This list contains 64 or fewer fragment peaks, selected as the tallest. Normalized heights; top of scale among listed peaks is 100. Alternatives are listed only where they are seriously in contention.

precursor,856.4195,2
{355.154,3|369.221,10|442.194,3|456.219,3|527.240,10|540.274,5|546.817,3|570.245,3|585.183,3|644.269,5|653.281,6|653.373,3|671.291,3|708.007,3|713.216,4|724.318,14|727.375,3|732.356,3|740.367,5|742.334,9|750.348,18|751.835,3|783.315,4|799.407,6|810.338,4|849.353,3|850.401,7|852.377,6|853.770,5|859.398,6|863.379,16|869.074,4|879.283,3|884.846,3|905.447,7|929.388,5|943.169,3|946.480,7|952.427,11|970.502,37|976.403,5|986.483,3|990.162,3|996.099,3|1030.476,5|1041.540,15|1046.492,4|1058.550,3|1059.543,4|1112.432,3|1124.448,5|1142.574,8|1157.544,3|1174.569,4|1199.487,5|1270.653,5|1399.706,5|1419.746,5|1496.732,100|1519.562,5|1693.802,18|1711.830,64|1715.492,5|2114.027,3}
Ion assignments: 1496.732 y_14, 1711.830 precursor, 970.502 y_9, 1041.540 y_10, 724.318 b_7-H2O, 369.221 y_3, 527.240 internal PEQTA, 742.334 b_7, 1142.574 y_11, 653.281 b_6-H2O, 799.407 y_15^2, 540.274 y_5, 740.367 y_14-NH3^2, 1270.653 y_12, 1399.706 y_13, 355.154 internal PEQ, 570.245 b_5, 671.291 b_6, 442.194 b_4, 653.373 y_6
Top candidate: NTPEQTAPYGLGNPPR
Probability: 0.99
PTMs: none; Molecular formula: C74H114N22O25; Error: -4.7 ppm; Matched intensity: 58%; Bond coverage: 10 of 15; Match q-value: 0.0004; Source protein: Endothelin-2 (EDN2, P20800); Taxon: Homo sapiens; Measured neutral mass: 1710.824 Da; Order taken from the database: P8-G10, G12-N13, P14-R16

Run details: organism=Homo sapiens. The study maps the HLA class I immunopeptidome of mesothelioma to find candidate vaccine antigens such as cancer-testis antigens, endogenous retrovirus peptides and modified peptides. This deposit holds four pleural effusion cell samples, one per patient with epithelioid mesothelioma, each analysed once; there is no control group. The sample: material: pleural effusion cells; clinical group: epithelioid malignant pleural mesothelioma; extract: HLA class I peptides (W6/32 immunoprecipitation). The experiment did not involve protease digestion of the sample. Mass spectrometer: Bruker Daltonics timsTOF series.